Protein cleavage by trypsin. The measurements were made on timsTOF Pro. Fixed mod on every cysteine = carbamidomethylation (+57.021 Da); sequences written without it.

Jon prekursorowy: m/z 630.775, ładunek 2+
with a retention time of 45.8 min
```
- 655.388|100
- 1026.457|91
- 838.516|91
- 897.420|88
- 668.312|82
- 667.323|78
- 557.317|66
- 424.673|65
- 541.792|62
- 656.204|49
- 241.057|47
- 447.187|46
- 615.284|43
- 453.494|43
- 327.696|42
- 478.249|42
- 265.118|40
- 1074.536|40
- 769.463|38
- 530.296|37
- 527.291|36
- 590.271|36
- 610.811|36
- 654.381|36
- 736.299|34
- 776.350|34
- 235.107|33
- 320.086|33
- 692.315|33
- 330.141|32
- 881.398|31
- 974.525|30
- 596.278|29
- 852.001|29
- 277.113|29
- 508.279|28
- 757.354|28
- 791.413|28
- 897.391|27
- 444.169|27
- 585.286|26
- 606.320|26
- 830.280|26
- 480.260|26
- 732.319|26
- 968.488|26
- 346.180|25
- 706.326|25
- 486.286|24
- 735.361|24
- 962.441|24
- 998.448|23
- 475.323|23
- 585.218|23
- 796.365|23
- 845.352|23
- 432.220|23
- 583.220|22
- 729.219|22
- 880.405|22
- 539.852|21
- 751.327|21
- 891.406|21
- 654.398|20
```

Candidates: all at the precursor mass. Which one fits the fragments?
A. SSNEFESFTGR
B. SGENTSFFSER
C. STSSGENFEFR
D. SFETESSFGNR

Choice D, SFETESSFGNR.

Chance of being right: 0.99
Ion assignments: 235.107 is b2+, 346.180 is y3+, 447.187 is b4-H2O+, 667.323 is y6+, 796.365 is y7+, 897.420 is y8+, 1026.457 is y9+